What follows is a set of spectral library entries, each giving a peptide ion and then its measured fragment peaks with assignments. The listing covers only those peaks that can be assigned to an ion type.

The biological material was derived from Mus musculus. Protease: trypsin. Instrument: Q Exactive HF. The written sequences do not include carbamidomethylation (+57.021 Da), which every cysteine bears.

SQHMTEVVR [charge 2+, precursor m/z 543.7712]
  734.386 = 999 [y6]
  436.227 = 895 [y7(2+)]
  110.072 = 606 [immonium H]
  603.348 = 576 [y5]
  871.448 = 567 [y7]
  175.119 = 435 [y1]
  353.157 = 346 [b3]
  216.098 = 227 [b2]
  335.147 = 178 [b3-H2O]
  491.742 = 173 [y8-NH3(2+)]
  427.221 = 162 [y7-H2O(2+)]
  199.071 = 158 [b2-NH3]
  502.301 = 121 [y4]
  269.106 = 96 [internal-HM]
  101.071 = 90 [immonium Q]
  102.055 = 82 [immonium E]
  112.087 = 59 [immonium R-NH3]
  158.093 = 51 [y1-NH3]
Reliability: 99%

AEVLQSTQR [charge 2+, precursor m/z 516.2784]
  201.087 = 999 [b2]
  619.315 = 598 [y5]
  732.399 = 595 [y6]
  173.092 = 406 [a2]
  491.257 = 390 [y4]
  831.469 = 389 [y7]
  300.155 = 354 [b3]
  175.119 = 286 [y1]
  101.071 = 247 [immonium Q]
  102.055 = 167 [immonium E]
  185.165 = 131 [internal-VL-CO]
  242.150 = 116 [internal-LQ]
  216.098 = 51 [internal-QS]
  272.161 = 50 [a3]
  602.294 = 49 [y5-NH3]
  213.160 = 47 [internal-VL]
  404.225 = 43 [y3]
  601.304 = 39 [y5-H2O]
  715.373 = 32 [y6-NH3]
  112.087 = 31 [immonium R-NH3]
Reliability: 99%

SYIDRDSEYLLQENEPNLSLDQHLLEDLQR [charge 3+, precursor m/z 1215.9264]
  895.974 = 999 [y15(2+)]
  1855.831 = 507 [b15]
  773.414 = 472 [y6]
  416.261 = 445 [y3]
  1355.646 = 443 [b11]
  1242.566 = 406 [b10]
  1466.755 = 373 [y12]
  1790.935 = 372 [y15]
  886.500 = 366 [y7]
  1209.919 = 330 [p-H2O(3+)]
  660.332 = 307 [y5]
  1129.477 = 257 [b9]
  531.289 = 251 [y4]
  1023.556 = 249 [y8]
  175.119 = 227 [y1]
  1483.702 = 213 [b12]
  966.416 = 201 [b8]
  1266.647 = 187 [y10]
  212.103 = 183 [internal-PN]
  567.309 = 158 [y9-H2O(2+)]
  1151.616 = 157 [y9]
  576.314 = 155 [y9(2+)]
  1202.607 = 146 [y20(2+)]
  928.418 = 131 [b15(2+)]
  1137.564 = 130 [y19-NH3(2+)]
  1727.801 = 127 [b29-NH3(2+)]
  136.076 = 127 [immonium Y]
  1146.568 = 119 [y19(2+) isotope]
  733.880 = 117 [y12(2+)]
  1615.756 = 117 [b27(2+)]
  1380.626 = 116 [b23(2+)]
  565.247 = 109 [b9(2+)]
  1437.190 = 107 [b24(2+)]
  1018.022 = 71 [y17(2+) isotope]
  501.194 = 70 [internal-QENE]
  1612.744 = 68 [b13]
  512.281 = 66 [y8(2+)]
  1146.067 = 62 [y19(2+)]
  790.425 = 62 [y13(2+)]
  1082.542 = 58 [y18(2+) isotope]
  2495.159 = 57 [b21]
  1493.719 = 57 [b25(2+)]
  886.974 = 56 [y15-H2O(2+)]
  621.786 = 55 [b10(2+)]
  242.150 = 55 [internal-LQ]
  1726.806 = 55 [b14]
  960.495 = 51 [y16(2+)]
  303.177 = 48 [y2]
  567.804 = 45 [y9-NH3(2+)]
  750.339 = 45 [b6]
  1379.732 = 45 [y11]
  951.491 = 42 [y16-H2O(2+)]
  1082.031 = 40 [y18(2+)]
  1017.524 = 40 [y17(2+)]
  244.093 = 40 [internal-EN]
  325.188 = 39 [internal-PNL]
  101.071 = 39 [immonium Q]
Reliability: 99%

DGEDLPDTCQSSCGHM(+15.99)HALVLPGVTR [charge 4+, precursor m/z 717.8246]
  780.361 = 999 [y21(3+)]
  529.309 = 415 [y5]
  417.125 = 379 [b4]
  173.056 = 296 [b2]
  302.098 = 289 [b3]
  213.087 = 223 [internal-PD]
  642.391 = 216 [y6]
  102.055 = 132 [immonium E]
  825.911 = 129 [y15(2+)]
  201.123 = 127 [internal-VT]
  869.423 = 126 [y16(2+)]
  530.209 = 100 [b5]
  399.114 = 97 [b4-H2O]
  314.134 = 92 [internal-PDT]
  1121.514 = 90 [y20(2+)]
  145.060 = 88 [a2]
  818.056 = 88 [y22(3+)]
  741.460 = 83 [y7]
  933.458 = 80 [y17(2+)]
  1013.472 = 78 [y18(2+)]
  284.087 = 78 [b3-H2O]
  229.118 = 75 [internal-DL]
  854.546 = 74 [y8]
  502.213 = 72 [a5]
  187.071 = 65 [internal-GE]
Reliability: 99%